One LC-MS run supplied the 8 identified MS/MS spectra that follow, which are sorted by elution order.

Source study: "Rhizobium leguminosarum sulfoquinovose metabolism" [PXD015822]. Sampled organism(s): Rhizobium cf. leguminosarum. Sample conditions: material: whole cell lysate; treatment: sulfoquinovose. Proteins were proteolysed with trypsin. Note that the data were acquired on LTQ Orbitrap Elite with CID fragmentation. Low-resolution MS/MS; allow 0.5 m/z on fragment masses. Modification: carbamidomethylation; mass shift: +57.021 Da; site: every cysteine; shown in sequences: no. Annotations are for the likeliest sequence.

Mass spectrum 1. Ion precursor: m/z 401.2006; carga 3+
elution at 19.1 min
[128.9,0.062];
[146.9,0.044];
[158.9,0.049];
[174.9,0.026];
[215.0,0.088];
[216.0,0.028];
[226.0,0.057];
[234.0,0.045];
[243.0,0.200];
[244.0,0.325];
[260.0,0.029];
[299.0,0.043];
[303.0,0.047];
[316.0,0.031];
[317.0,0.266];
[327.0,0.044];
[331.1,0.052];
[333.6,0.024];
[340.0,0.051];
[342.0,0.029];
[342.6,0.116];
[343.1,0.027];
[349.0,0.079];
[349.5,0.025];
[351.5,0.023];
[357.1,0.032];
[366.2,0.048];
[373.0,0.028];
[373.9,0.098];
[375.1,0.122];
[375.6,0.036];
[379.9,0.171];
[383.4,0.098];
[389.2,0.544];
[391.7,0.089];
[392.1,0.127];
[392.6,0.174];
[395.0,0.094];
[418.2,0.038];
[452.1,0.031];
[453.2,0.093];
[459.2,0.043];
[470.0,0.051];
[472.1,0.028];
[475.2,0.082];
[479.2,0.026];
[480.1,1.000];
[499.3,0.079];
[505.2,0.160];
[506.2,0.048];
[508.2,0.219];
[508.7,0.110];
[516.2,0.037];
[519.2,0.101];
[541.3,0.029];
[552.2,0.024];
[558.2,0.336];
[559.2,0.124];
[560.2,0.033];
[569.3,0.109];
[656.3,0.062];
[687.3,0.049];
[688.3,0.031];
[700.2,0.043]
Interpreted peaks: y1 (146.9), y2 (260.0), y3 (317.0), y7^2+ (375.1), b7^2+ (392.6), y4 (418.2), b4 (453.2), y5 (505.2), y5 isotope (506.2), y9^2+ (508.2), b10-H2O^2+ (519.2), y10^2+ (558.2)
Proposed sequence: SVHEPM[Oxidation]STGLK
Confidence: 99%
Close rivals: n/a
Formula: C50H84N14O18S
Calculated monoisotopic mass: 1200.5809 Da
Intensity explained: 25%
Observed mass: 1200.580 Da

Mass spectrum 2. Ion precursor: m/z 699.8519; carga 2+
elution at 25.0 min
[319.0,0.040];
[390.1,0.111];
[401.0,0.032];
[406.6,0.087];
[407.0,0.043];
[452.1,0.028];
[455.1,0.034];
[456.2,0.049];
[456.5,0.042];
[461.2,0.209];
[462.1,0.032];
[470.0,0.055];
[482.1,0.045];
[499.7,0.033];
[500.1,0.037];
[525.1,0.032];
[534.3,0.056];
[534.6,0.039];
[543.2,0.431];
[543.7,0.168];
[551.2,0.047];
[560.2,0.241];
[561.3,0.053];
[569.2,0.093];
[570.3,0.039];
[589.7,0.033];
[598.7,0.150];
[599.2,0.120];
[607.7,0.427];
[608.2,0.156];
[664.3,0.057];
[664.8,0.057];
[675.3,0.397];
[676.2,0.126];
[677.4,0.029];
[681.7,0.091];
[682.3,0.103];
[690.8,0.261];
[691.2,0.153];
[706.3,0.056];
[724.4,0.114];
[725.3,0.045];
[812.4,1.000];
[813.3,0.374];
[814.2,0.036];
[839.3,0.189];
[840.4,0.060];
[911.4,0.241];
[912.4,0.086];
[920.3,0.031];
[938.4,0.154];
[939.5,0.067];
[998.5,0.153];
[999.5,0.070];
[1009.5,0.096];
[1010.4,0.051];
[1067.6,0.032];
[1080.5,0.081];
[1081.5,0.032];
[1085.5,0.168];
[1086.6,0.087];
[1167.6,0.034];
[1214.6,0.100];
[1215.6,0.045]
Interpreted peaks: y3 (319.0), y4 (390.1), y8^2+ (406.6), y9^2+ (456.2), y5 (461.2), y5 isotope (462.1), y11^2+ (543.2), y6 (560.2), y6 isotope (561.3), b6-H2O (569.2), y12-H2O^2+ (598.7), y12^2+ (607.7), y13^2+ (664.3), y7 (675.3), y7 isotope (676.2), parent-H2O^2+ (690.8), b7-H2O (706.3), b7 (724.4), b7 isotope (725.3), y8 (812.4), y8 isotope (813.3), b8 (839.3), b8 isotope (840.4), y9 (911.4), y9 isotope (912.4), b9 (938.4), b9 isotope (939.5), y10 (998.5), y10 isotope (999.5), b10 (1009.5), b10 isotope (1010.4), b11 (1080.5), b11 isotope (1081.5), y11 (1085.5), y11 isotope (1086.6), b12 (1167.6), y12 (1214.6), y12 isotope (1215.6)
Proposed sequence: ALESSVHDVAASGR
Confidence: 99%
Close rivals: n/a
Formula: C57H95N19O22
Calculated monoisotopic mass: 1397.6899 Da
Intensity explained: 79%
Observed mass: 1397.689 Da

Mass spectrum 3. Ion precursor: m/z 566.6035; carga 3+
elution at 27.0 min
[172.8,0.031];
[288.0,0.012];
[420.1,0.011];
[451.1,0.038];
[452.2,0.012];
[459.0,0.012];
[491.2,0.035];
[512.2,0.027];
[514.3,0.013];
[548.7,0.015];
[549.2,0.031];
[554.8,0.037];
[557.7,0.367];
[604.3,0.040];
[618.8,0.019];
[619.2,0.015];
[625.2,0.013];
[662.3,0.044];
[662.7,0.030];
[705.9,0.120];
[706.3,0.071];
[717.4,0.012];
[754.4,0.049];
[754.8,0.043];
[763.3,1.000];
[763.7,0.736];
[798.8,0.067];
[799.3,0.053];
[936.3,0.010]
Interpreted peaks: b11^2+ (554.8), y12^2+ (662.3), y13^2+ (705.9), y14-H2O^2+ (754.4), y14^2+ (763.3), y15^2+ (798.8)
Proposed sequence: TADSSNAEQGFDSLKK
Confidence: 90%
Close rivals: n/a
Formula: C70H112N20O29
Calculated monoisotopic mass: 1696.7904 Da
Intensity explained: 44%
Observed mass: 1696.789 Da

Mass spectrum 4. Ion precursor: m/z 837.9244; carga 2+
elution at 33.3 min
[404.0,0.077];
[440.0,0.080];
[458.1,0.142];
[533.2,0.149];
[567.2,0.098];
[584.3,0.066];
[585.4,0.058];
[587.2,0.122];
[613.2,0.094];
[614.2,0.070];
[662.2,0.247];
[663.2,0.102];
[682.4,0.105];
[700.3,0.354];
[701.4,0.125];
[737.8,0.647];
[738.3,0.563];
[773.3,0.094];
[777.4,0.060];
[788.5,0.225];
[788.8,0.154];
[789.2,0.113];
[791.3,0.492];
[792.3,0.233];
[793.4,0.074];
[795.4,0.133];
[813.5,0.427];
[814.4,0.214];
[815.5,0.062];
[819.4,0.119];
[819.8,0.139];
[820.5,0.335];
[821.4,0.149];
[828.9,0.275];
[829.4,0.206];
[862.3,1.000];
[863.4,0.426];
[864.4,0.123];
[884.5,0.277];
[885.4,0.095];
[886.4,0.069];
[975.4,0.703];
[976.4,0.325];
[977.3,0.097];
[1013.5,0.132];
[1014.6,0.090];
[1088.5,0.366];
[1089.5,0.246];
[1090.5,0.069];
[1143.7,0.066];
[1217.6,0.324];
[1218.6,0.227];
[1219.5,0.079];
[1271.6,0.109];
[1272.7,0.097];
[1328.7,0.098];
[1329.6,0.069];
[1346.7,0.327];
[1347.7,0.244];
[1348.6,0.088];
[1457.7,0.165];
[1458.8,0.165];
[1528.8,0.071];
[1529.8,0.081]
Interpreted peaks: y4 (404.0), b4 (458.1), y5 (533.2), b5 (587.2), y6 (662.2), y6 isotope (663.2), b6-H2O (682.4), b6 (700.3), b6 isotope (701.4), y13^2+ (737.8), y7-H2O (773.3), y14^2+ (788.5), y7 (791.3), y7 isotope (792.3), b7-H2O (795.4), b7 (813.5), b7 isotope (814.4), parent-H2O^2+ (828.9), y8 (862.3), y8 isotope (863.4), b8 (884.5), b8 isotope (885.4), y9 (975.4), y9 isotope (976.4), b9 (1013.5), b9 isotope (1014.6), y10 (1088.5), y10 isotope (1089.5), y11 (1217.6), y11 isotope (1218.6), b11 (1271.6), b11 isotope (1272.7), b12 (1328.7), y12 (1346.7), y12 isotope (1347.7), b13 (1457.7), b13 isotope (1458.8), b14 (1528.8), b14 isotope (1529.8)
Proposed sequence: VTKEELLAEEEGEAK
Confidence: 99%
Close rivals: n/a
Formula: C71H119N17O29
Calculated monoisotopic mass: 1673.8360 Da
Intensity explained: 76%
Observed mass: 1673.834 Da

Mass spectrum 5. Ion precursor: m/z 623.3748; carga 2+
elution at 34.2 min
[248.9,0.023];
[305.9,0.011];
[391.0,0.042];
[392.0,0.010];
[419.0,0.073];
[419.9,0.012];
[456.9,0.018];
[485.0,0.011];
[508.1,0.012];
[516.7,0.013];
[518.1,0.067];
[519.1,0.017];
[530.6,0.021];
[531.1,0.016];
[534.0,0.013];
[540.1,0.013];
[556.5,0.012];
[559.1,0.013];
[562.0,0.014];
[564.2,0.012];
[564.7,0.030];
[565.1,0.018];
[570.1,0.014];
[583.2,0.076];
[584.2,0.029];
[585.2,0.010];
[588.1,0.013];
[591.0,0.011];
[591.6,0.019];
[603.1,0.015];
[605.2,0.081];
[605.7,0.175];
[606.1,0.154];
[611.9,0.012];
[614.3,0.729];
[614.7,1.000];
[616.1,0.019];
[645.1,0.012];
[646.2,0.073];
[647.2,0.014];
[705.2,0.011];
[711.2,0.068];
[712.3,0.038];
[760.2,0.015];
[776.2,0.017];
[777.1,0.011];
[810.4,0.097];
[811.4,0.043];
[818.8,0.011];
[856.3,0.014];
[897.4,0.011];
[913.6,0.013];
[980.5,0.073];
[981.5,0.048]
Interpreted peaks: b2-NH3 (248.9), b4-NH3 (419.0), b4-NH3 isotope (419.9), b5-NH3 (518.1), b5-NH3 isotope (519.1), y5 (583.2), y5 isotope (584.2), parent-H2O^2+ (614.7), b6-NH3 (646.2), b6-NH3 isotope (647.2), y6 (711.2), y6 isotope (712.3), y7 (810.4), y7 isotope (811.4), y9 (980.5), y9 isotope (981.5)
Proposed sequence: QHGIVQPIVVR
Confidence: 98%
Close rivals: n/a
Formula: C56H96N18O14
Calculated monoisotopic mass: 1244.7353 Da
Intensity explained: 52%
Observed mass: 1244.735 Da

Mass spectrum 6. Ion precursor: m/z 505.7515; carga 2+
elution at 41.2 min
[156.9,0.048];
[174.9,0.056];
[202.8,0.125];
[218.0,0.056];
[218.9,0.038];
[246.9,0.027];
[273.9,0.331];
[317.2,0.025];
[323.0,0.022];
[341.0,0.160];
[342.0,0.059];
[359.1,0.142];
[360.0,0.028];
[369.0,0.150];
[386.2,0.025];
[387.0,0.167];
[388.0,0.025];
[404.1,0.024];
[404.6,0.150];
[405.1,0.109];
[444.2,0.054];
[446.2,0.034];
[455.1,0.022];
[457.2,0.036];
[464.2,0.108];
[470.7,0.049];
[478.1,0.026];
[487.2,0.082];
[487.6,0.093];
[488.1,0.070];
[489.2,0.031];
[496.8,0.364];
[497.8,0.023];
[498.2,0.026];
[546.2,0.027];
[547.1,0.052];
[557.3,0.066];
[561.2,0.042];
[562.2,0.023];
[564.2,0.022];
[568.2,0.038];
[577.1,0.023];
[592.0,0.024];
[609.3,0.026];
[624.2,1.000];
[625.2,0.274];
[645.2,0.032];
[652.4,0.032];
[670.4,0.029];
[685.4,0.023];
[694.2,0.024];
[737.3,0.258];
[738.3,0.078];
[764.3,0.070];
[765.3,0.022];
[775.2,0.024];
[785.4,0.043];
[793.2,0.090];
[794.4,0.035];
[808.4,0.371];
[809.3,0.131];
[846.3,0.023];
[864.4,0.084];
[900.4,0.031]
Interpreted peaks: a2 (174.9), b2 (202.8), y2 (218.0), b3 (273.9), y3 (317.2), a4 (359.1), b4-H2O or y6^2+ (369.0), b4 (387.0), b4 isotope (388.0), y7^2+ (404.6), y4 (464.2), parent-H2O^2+ (496.8), b5 (547.1), y5 (624.2), y5 isotope (625.2), b6 (694.2), y6 (737.3), y6 isotope (738.3), b7-H2O (775.2), b7 (793.2), b7 isotope (794.4), y7 (808.4), y7 isotope (809.3), b8-H2O (846.3), b8 (864.4)
Proposed sequence: SDAICFVAK
Confidence: 99%
Close rivals: n/a
Formula: C44H71N11O14S
Calculated monoisotopic mass: 1009.4903 Da
Intensity explained: 71%
Observed mass: 1009.488 Da

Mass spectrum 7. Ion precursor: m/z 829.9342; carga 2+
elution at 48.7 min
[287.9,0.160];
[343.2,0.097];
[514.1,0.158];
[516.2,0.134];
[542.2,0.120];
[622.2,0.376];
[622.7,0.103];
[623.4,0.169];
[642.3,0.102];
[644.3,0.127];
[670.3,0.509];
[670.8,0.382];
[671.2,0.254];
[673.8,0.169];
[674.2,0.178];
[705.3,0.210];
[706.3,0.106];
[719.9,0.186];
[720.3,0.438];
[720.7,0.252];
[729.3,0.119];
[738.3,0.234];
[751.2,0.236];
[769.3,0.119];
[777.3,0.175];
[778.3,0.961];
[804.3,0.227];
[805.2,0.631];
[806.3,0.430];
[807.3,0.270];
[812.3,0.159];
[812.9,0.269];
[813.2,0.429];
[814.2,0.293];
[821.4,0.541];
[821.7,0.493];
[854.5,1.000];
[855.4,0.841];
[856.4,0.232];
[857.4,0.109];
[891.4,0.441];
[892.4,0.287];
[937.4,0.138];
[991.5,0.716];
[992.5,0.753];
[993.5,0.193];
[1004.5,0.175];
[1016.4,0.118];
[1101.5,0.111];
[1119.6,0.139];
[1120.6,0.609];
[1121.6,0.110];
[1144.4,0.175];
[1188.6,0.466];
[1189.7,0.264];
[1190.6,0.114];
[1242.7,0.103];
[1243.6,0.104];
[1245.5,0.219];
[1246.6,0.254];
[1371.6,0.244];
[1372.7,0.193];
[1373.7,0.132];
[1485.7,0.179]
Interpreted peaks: y2 (287.9), y4 (516.2), y5 (644.3), y11^2+ (670.3), y12^2+ (720.3), b7 (805.2), parent-H2O^2+ (821.4), parent-NH3^2+ (821.7), y7 (854.5), y8 (991.5), y9 (1119.6), b11 (1242.7), b12 (1371.6), b12 isotope (1372.7)
Proposed sequence: GYVGYQHPLQVEIR
Confidence: 99%
Close rivals: n/a
Formula: C76H115N21O21
Calculated monoisotopic mass: 1657.8576 Da
Intensity explained: 30%
Observed mass: 1657.854 Da

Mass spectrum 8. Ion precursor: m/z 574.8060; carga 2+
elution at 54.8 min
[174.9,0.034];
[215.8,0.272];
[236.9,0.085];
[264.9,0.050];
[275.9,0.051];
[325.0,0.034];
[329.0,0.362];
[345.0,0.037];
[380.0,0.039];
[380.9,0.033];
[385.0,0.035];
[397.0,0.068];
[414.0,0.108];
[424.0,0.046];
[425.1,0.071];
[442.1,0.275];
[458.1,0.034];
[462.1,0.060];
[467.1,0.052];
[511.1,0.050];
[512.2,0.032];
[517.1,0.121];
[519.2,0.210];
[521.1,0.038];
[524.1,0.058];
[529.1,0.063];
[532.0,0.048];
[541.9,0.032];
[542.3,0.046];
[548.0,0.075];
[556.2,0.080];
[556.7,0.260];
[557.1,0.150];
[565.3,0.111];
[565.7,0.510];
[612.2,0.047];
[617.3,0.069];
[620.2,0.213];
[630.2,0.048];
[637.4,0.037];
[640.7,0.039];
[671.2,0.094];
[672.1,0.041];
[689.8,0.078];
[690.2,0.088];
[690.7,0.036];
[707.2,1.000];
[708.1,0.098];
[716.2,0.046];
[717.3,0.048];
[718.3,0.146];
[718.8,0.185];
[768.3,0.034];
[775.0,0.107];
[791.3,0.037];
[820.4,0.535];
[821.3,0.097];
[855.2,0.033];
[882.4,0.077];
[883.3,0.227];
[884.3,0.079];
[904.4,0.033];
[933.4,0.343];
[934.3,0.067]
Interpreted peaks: y1 (174.9), b2 (215.8), y2 (275.9), b3 (329.0), b4-NH3 (425.1), b4 (442.1), y3 (462.1), b5-H2O (511.1), y4 (519.2), b5 (529.1), parent-H2O^2+ (565.7), b6-H2O (612.2), y5 (620.2), b6 (630.2), y6-NH3 (690.2), y6 (707.2), y6 isotope (708.1), y7 (820.4), y7 isotope (821.3), y8 (933.4), y8 isotope (934.3)
Proposed sequence: TNLLSTGWTR
Confidence: 99%
Close rivals: n/a
Formula: C50H81N15O16
Calculated monoisotopic mass: 1147.5986 Da
Intensity explained: 59%
Observed mass: 1147.597 Da